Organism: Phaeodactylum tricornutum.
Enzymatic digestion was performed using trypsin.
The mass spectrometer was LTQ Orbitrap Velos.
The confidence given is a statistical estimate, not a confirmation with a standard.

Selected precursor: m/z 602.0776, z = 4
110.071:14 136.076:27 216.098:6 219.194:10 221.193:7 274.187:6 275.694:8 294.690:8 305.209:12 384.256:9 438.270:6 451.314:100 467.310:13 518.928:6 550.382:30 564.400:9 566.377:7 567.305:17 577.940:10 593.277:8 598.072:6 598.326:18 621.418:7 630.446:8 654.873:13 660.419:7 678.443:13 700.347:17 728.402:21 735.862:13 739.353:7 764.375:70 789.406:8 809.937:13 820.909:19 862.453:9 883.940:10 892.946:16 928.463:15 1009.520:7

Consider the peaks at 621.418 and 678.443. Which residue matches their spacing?
The residue mass of glycine (G) is 57.021, which matches the gap of 57.025.

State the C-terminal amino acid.
Lysine, written K.

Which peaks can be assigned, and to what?
451.314 y1 +K[iTRAQ8plex] | 550.382 y2 +V | 275.694 y2++ | 621.418 y3 +A | 678.443 y4 +G | 567.305 b2 +[iTRAQ8plex]-FD | 700.347 b10++ | 735.862 b11++ +A | 764.375 b12++ +G | 820.909 b13++ +L | 892.946 b15++ +SG | 928.463 b16++ +A | 862.453 y15-H2O++ | 883.940 b15-H2O++ | 216.098 int SGA | 110.071 immonium H | 305.209 whole tag

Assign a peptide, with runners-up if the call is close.
1. [iTRAQ8plex]-FDPEINHGANAGLSGAVK[iTRAQ8plex]	99%

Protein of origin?
Plant heme peroxidase family profile domain-containing protein (PTTT1_LOCUS40768, A0A8J9TAI0), residues 92 to 109.

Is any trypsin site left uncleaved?
No missed cleavages.